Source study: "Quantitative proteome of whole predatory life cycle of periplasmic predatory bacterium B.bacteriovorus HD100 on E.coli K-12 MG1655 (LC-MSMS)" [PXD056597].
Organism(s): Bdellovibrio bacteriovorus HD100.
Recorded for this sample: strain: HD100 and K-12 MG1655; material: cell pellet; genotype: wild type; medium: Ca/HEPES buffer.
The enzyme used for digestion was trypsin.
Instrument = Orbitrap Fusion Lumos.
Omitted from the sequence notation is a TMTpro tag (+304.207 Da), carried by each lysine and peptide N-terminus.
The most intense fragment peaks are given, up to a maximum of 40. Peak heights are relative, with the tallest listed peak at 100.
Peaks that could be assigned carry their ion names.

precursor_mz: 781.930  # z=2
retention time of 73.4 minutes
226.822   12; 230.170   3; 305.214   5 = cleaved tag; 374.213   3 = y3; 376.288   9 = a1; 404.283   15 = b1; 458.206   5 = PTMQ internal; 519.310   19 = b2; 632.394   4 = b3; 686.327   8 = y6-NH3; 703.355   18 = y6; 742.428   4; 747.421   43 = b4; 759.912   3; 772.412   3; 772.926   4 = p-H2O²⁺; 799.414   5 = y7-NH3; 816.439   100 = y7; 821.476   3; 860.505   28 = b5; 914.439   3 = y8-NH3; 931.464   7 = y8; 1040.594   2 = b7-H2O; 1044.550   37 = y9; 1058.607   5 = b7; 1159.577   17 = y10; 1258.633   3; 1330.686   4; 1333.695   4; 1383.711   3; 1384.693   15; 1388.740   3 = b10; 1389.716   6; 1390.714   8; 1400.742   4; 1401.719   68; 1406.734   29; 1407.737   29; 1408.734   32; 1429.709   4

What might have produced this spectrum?
VDLDLPTMQAR
Confidence in the match: 99%

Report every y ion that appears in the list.
y3, y6, y7, y8, y9 and y10.

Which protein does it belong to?
Dihydrolipoyl dehydrogenase (lpdA, Q6MJP0), residues 79 to 89.

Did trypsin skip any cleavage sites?
No site was missed.